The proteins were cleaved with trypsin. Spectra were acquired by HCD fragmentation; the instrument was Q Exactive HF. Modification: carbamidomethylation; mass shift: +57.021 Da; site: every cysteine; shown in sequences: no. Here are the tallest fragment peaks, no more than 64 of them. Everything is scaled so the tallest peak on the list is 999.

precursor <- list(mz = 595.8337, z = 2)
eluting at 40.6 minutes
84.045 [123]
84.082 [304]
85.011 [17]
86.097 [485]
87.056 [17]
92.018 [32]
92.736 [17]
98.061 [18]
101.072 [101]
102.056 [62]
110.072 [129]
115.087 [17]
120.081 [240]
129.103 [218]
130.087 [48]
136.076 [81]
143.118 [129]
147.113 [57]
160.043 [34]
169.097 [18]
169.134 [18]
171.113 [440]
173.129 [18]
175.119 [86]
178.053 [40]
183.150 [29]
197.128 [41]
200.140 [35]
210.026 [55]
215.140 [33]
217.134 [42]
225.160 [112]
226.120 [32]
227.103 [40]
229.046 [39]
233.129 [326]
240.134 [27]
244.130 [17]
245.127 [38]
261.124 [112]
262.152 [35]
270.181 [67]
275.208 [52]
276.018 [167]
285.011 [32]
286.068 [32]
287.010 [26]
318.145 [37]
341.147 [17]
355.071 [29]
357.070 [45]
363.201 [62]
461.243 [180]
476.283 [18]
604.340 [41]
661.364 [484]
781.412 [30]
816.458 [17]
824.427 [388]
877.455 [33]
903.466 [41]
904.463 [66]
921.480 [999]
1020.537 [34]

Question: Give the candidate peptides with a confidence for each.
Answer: VAVPYGQLTSR
Estimated confidence: 99%
Alternatives: none in contention

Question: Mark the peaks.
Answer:
y1 175.119
y2 262.152
y3 363.201
y4 476.283
y5 604.340
y6 661.364
y7 824.427
y8 921.480
y8^2 461.243
b2 171.113
b3 270.181
y2-17 245.127
y8-18 903.466
a2 143.118
int(VP-28) 169.134
int(VP) 197.128
int(LT) 215.140
int(PY-28) 233.129
int(PY) 261.124
int(PYG) 318.145
imm. Q-17 84.045
imm. L/I 86.097
imm. Q 101.072
imm. Y 136.076

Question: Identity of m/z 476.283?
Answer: It is y4 at m/z 476.283: the last 4 residues (LTSR), charge 1+.

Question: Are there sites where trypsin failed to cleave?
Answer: Count: 0.